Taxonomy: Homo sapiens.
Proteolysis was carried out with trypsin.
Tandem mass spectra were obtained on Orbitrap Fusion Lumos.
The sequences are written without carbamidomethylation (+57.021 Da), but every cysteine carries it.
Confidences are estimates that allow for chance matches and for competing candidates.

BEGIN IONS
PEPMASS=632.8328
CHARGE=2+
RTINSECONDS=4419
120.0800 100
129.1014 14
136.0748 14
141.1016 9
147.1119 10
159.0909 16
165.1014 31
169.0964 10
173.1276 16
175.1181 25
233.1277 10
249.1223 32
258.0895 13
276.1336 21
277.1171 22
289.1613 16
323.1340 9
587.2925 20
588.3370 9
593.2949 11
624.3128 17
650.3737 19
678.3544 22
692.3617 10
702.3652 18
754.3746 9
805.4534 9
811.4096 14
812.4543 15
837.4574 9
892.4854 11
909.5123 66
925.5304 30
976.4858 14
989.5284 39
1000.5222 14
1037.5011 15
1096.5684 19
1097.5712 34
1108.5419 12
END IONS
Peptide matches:
  FQPSLVLDM[Oxidation]AK (near certain)
Mods: oxidation on M9
Calculated mass: 1263.6533 Da
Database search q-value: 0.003
Species: Homo sapiens
Residues whose order the peaks leave open: F1-Q2, L7-A10
Peak assignments: 120.08 immonium F | 129.10 y1-H2O+ | 147.11 y1+ | 276.13 b2+ | 593.29 y5+ | 624.31 precursor-NH3++ | 692.36 y6+ | 805.45 y7+ | 892.49 y8+ | 925.53 y9-CH4SO+ | 989.53 y9+